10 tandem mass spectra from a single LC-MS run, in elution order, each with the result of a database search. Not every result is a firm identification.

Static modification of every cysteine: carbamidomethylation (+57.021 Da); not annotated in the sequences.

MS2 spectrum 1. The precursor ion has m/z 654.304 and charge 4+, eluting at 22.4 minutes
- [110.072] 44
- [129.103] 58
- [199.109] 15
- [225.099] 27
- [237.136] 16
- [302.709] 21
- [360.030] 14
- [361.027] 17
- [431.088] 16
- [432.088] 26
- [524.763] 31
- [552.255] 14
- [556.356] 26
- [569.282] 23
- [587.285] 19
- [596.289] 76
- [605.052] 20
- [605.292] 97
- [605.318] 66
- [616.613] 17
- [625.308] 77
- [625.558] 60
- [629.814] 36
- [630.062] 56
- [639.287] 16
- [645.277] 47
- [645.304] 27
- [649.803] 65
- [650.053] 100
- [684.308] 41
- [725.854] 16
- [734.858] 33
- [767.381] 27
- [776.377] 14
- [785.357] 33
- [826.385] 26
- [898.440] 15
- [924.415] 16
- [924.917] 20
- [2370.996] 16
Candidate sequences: {"HSQAQSKPT[Phospho]TPEKTDLTN[Deamidated]GEHAR": 0.75, "something unlisted": 0.25}
Peaks accounted for: 110.072 = Imm-H | 199.109 = internal TP | 225.099 = b2 | 524.763 = b10-H3PO4^2 | 552.255 = b5 | 569.282 = y5 | 616.613 = y16^3 | 629.814 = parent-H3PO4^4 | 630.062 = parent-H3PO4^4+i | 639.287 = b6 | 649.803 = parent-H2O^4 | 650.053 = parent-NH3^4 | 684.308 = y6 | 725.854 = y13-H2O^2 | 734.858 = y13^2 | 767.381 = b7 | 776.377 = y14-H2O^2 | 785.357 = y7 | 826.385 = y22^3 | 898.440 = y8 | 924.415 = y16^2 | 924.917 = y16^2+i

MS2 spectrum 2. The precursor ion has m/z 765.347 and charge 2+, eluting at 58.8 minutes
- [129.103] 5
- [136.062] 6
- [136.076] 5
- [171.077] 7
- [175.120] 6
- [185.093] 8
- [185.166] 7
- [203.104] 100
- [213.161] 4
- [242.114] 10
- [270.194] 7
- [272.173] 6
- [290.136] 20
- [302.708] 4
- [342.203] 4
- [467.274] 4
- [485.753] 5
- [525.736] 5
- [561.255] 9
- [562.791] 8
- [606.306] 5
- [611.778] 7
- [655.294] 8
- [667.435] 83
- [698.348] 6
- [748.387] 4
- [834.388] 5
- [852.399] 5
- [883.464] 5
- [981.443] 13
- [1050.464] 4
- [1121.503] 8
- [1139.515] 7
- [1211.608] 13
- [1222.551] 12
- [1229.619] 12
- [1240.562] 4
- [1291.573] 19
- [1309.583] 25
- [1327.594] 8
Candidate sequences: {"RLS[Phospho]QSSLESATSPS": 0.65, "RLSQS[Phospho]SLESATSPS": 0.25, "RLSQSS[Phospho]LESATSPS": 0.10}
Peaks accounted for (first sequence): 185.093 = y2-H2O | 203.104 = y2 | 270.194 = b2 | 290.136 = y3 | 467.274 = b4-H3PO4 | 485.753 = b9-H3PO4^2 | 525.736 = b9-H2O^2 | 561.255 = b10-H2O^2 | 611.778 = b11-H2O^2 | 655.294 = b12-H2O^2 | 834.388 = b7-H2O | 852.399 = b7 | 883.464 = b8-H3PO4 | 981.443 = b8 | 1050.464 = b9-H2O | 1121.503 = b10-H2O | 1139.515 = b10 | 1222.551 = b11-H2O | 1229.619 = b12-H3PO4 | 1240.562 = b11 | 1309.583 = b12-H2O | 1327.594 = b12

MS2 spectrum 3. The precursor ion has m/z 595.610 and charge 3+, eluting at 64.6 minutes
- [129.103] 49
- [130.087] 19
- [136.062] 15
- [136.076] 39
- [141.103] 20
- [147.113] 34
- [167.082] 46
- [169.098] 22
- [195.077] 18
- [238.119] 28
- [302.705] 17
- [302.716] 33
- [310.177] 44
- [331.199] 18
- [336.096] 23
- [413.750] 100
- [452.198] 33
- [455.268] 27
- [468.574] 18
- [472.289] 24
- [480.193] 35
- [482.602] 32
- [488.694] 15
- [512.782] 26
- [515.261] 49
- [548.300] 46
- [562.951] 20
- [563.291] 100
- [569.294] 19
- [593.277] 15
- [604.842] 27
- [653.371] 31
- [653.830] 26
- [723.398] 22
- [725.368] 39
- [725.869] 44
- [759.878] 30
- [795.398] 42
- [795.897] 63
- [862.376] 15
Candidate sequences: {"PAS[Phospho]PEREEVALSEYK": 0.90}
Peaks accounted for: 129.103 = y1-H2O | 130.087 = y1-NH3 | 136.076 = Imm-Y | 141.103 = a2 | 147.113 = y1 | 169.098 = b2 | 238.119 = b3-H3PO4 | 310.177 = y2 | 336.096 = b3 | 488.694 = b8^2 | 562.951 = parent-H3PO4^3 | 725.368 = y12^2 | 725.869 = y12^2+i | 759.878 = y13-H3PO4^2 | 795.398 = y14-H3PO4^2 | 795.897 = y14-H3PO4^2+i

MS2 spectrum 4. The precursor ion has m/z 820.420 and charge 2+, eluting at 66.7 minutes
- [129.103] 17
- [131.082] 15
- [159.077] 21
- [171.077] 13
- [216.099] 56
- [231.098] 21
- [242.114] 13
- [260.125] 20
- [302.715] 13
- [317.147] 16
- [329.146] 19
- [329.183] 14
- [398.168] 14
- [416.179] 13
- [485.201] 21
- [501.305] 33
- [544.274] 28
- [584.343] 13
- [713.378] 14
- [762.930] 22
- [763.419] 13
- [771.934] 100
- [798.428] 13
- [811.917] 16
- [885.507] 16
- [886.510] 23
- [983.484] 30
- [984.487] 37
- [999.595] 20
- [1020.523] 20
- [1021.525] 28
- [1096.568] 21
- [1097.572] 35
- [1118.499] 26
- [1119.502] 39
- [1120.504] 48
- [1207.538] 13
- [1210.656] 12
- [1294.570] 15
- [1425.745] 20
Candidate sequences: {"SQTNLITTVT[Phospho]PEKK": 0.85, "something unlisted": 0.15}
Peaks accounted for: 129.103 = y1-H2O | 216.099 = b2 | 317.147 = b3 | 329.183 = internal TNL | 501.305 = y4 | 544.274 = b5 | 584.343 = y5-H3PO4 | 885.507 = y8-H3PO4 | 983.484 = y8 | 984.487 = y8+i | 1096.568 = y9

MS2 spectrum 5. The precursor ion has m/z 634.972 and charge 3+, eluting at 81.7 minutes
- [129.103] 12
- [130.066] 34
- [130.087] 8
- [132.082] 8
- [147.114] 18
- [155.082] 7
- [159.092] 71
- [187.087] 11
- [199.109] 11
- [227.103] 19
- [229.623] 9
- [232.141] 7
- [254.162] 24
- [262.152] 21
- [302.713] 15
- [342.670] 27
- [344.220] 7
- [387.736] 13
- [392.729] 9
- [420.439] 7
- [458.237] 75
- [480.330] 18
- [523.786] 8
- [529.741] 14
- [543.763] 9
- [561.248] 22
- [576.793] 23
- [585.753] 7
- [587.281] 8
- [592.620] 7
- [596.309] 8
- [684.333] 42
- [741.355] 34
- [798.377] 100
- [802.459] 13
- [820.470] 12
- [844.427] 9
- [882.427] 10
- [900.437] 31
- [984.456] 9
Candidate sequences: {"RPLLSS[Phospho]PSWGGPEPEGR via the M+1 peak": 0.75, "RPLLS[Phospho]SPSWGGPEPEGR via the M+1 peak": 0.25}
Peaks accounted for (first sequence): 155.082 = internal GP | 159.092 = Imm-W | 199.109 = internal PE-CO | 227.103 = internal PE | 229.623 = y4^2 | 232.141 = y2 | 254.162 = b2 | 342.670 = y6^2 | 458.237 = y4 | 480.330 = b4 | 543.763 = b9-H2O^2 | 587.281 = y5 | 684.333 = y6 | 741.355 = y7 | 798.377 = y8 | 820.470 = b8-H3PO4 | 900.437 = b8-H2O | 984.456 = y9

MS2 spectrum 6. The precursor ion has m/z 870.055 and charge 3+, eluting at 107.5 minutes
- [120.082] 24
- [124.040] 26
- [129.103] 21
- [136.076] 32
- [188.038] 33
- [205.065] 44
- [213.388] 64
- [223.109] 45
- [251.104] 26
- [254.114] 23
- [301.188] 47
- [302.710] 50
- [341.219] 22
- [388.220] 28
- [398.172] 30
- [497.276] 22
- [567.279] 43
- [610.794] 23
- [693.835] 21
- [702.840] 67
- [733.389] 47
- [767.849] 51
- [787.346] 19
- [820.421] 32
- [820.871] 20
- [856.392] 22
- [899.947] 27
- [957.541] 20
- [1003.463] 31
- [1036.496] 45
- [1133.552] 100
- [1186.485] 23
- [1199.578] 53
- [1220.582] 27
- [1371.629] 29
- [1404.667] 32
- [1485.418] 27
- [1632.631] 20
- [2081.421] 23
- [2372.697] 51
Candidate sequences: {"SYFASSS[Phospho]PPLSPSSPSESPTFSPGK": 0.55, "SYFAS[Phospho]SSPPLSPSSPSESPTFSPGK": 0.20, "SYFASS[Phospho]SPPLSPSSPSESPTFSPGK": 0.15}
Peaks accounted for (first sequence): 120.082 = Imm-F | 129.103 = y1-H2O | 136.076 = Imm-Y | 223.109 = a2 | 251.104 = b2 | 301.188 = y3 | 388.220 = y4 | 398.172 = b3 | 567.279 = y11^2 | 610.794 = y12^2 | 693.835 = y14-H2O^2 | 702.840 = y14^2 | 733.389 = y7 | 820.421 = y8 | 899.947 = y18^2 | 1036.496 = y10 | 1133.552 = y11 | 1186.485 = b11-H2O | 1220.582 = y12 | 1404.667 = y14

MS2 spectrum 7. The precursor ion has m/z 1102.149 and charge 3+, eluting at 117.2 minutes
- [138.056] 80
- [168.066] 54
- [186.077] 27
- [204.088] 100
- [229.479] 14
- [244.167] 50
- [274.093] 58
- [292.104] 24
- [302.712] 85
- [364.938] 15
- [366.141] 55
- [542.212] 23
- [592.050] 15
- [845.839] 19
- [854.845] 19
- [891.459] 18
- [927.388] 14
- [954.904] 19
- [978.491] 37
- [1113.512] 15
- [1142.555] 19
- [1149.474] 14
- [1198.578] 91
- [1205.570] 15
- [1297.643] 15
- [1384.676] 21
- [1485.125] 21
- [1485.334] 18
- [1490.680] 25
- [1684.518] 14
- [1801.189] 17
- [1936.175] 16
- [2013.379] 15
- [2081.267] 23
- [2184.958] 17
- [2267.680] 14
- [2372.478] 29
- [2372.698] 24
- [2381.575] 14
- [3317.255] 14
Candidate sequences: {"ES[Phospho]ETCDHPPIVSEEDISVGYSTFQDGVPK via the M+2 peak": 0.30, "ESET[Phospho]CDHPPIVSEEDISVGYSTFQDGVPK via the M+2 peak": 0.25, "ESETCDHPPIVS[Phospho]EEDISVGYSTFQDGVPK via the M+2 peak": 0.05, "something unlisted": 0.40}
Peaks accounted for (first sequence): 244.167 = y2 | 891.459 = y8 | 978.491 = y9 | 1198.578 = y11 | 1297.643 = y12 | 1384.676 = y13

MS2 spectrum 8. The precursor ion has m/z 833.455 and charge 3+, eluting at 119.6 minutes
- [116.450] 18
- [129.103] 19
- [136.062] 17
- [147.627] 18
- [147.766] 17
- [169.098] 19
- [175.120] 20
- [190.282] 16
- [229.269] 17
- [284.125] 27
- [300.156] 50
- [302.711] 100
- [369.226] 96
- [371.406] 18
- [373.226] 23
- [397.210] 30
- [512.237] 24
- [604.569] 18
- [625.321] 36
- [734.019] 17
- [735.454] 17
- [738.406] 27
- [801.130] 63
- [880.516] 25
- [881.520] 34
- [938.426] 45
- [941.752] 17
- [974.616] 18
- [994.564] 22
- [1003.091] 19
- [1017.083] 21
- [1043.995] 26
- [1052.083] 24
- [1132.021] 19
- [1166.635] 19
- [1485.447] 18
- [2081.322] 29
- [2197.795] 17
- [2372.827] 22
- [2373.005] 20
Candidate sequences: {"PADLDLIQSTPFKPLALKT[Phospho]PPR": 0.85, "something unlisted": 0.15}
Peaks accounted for: 169.098 = b2 | 175.120 = y1 | 284.125 = b3 | 300.156 = internal ADL | 369.226 = y3 | 373.226 = internal PFK | 397.210 = b4 | 512.237 = b5 | 625.321 = b6 | 738.406 = b7 | 974.616 = y9-H3PO4

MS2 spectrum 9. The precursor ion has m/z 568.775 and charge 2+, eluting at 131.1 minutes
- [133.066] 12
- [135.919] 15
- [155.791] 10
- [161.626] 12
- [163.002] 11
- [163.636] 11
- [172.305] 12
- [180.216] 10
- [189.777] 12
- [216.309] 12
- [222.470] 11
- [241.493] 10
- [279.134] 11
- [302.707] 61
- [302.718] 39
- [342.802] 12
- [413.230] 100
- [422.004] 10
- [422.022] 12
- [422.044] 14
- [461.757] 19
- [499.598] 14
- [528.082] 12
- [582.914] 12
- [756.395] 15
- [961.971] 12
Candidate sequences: {"LIHLAET[Phospho]YP": 0.45, "something unlisted": 0.55}
Peaks accounted for: 279.134 = y2

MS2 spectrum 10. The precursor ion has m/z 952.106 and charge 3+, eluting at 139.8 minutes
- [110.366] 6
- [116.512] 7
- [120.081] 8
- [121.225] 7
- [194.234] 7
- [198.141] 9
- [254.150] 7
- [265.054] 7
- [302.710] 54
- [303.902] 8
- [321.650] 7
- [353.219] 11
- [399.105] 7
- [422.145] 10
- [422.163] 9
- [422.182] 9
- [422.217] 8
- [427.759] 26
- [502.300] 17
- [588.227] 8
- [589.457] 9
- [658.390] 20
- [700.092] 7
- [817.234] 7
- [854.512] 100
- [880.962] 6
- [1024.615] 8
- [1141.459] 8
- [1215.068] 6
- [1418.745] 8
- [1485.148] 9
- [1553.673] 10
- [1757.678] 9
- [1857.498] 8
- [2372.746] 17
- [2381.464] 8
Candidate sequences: {"NSSSGVS[Phospho]PLYS[Phospho]PVSFCGIPVGVLQNK via the M+1 peak": 0.20, "NS[Phospho]SSGVS[Phospho]PLYSPVSFCGIPVGVLQNK via the M+1 peak": 0.05, "NSSS[Phospho]GVS[Phospho]PLYSPVSFCGIPVGVLQNK via the M+1 peak": 0.05, "NSS[Phospho]SGVS[Phospho]PLYSPVSFCGIPVGVLQNK via the M+1 peak": 0.05, "something unlisted": 0.65}
Peaks accounted for (first sequence): 120.081 = Imm-F | 254.150 = internal PVG | 353.219 = internal PVGV | 427.759 = y8^2 | 502.300 = y4 | 658.390 = y6 | 854.512 = y8 | 1024.615 = y10 | 1141.459 = b11-H3PO4 | 1418.745 = y13

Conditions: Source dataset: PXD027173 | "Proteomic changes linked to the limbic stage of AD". The sample analysed here came from Homo sapiens. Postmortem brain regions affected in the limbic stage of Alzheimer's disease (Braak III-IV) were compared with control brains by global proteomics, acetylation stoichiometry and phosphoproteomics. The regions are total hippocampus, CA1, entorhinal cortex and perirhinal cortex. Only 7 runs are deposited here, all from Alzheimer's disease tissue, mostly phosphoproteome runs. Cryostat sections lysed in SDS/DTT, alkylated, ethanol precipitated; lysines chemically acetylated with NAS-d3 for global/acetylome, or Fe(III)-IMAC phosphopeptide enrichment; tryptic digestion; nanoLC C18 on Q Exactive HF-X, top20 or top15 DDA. Experimental condition: material: brain tissue, perirhinal cortex; clinical group: Alzheimer's disease (Braak stage III-IV); extract: Fe(III)-IMAC phosphopeptide enrichment. Digest: trypsin. Fragmentation mode: HCD.